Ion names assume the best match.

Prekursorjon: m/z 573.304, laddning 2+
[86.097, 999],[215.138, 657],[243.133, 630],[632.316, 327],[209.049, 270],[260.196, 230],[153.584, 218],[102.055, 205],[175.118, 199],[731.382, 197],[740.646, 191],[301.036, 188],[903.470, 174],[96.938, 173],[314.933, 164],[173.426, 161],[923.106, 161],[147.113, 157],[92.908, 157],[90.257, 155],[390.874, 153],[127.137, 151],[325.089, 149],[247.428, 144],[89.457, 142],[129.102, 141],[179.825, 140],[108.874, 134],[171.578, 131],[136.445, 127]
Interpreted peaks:
147.113: y1 +K
260.196: y2 +L
632.316: y6
731.382: y7 +V
903.470: y9 +AT
243.133: b2 +LE
129.102: y1-H2O
215.138: a2
86.097: imm L/I
102.055: imm E
Call: LEATVAEGDLK
Match confidence: 99%
Lower-ranked matches: none
Molecular formula: C49H84N12O19 | Cleavages seen: 5 of 10 | Protein match: RND-type efflux transporter, membrane-fusion protein (NITMOv2_3977, A0A0K2GHE9) | Position in protein: 205-215 | Protein's organism: Nitrospira moscoviensis | Measured neutral mass: 1144.593 Da | Order not fixed by the main ion series: L1-E2, A3-T4, A6-D9

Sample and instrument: The sample was prepared from Nitrospira moscoviensis. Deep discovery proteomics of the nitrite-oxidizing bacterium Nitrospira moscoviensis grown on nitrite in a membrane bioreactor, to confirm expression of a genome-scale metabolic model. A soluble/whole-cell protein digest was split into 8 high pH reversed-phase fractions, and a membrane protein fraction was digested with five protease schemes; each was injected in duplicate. Soluble proteins: bead/sonication lysis, TCA precipitation, urea, DTT/IAM, trypsin, high pH RP fractionation (8 fractions). Membranes: French press, ultracentrifugation, DDM solubilisation, LysC/trypsin/chymotrypsin digests, Oasis HLB. Nano-LC DDA on Q Exactive Plus, duplicate injections. Experimental condition: run type: fraction series; strain: M-1; genome: NZ_CP011801.1; material: cells; medium: NOB mineral salts medium with nitrite; setting: membrane bioreactor, steady state; extract: soluble protein fraction, high pH reversed-phase fractionated; fraction: high pH fraction 1. Proteolytic enzyme: trypsin.